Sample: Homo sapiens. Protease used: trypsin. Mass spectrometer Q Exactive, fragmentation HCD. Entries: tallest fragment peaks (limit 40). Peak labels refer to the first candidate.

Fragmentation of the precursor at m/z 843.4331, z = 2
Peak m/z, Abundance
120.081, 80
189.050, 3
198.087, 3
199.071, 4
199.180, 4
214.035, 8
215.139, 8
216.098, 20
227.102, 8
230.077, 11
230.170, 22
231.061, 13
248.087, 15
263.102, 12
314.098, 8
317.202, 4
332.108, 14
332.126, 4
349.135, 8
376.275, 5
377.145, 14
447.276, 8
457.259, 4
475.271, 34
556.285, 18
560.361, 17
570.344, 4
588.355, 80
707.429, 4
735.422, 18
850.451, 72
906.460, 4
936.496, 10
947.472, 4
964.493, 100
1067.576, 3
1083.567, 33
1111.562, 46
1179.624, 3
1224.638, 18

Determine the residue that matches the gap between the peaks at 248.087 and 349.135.
Observed 101.048, residue mass 101.048, matched to threonine (T).

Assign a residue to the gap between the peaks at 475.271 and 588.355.
The spacing comes out at 113.084. That corresponds to leucine or isoleucine (L/I), residue mass 113.084.

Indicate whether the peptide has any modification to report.
Yes. To report: a TMT 6/10/11-plex tag on the N-terminus.

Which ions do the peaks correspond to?
- 964.493: b7
- 120.081: immonium F
- 588.355: b4
- 850.451: b6
- 1111.562: b8
- 475.271: b3
- 1083.567: a8
- 230.170: intact tag
- 216.098: int TN
- 735.422: b5
- 1224.638: b9
- 560.361: a4
- 248.087: y2
- 332.108: y3-NH3
- 377.145: int FDN
- 231.061: y2-NH3
- 263.102: int FD
- 230.077: y2-H2O
- 936.496: a7
- 349.135: y3
- 447.276: a3
- 215.139: int TI
- 707.429: a5
- 570.344: b4-H2O
- 317.202: b1
- 947.472: b7-NH3
- 457.259: b3-H2O
- 198.087: int TN-H2O

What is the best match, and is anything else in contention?
(tmt)-SGTIFDNFLITND
Estimated confidence: near certain, 99%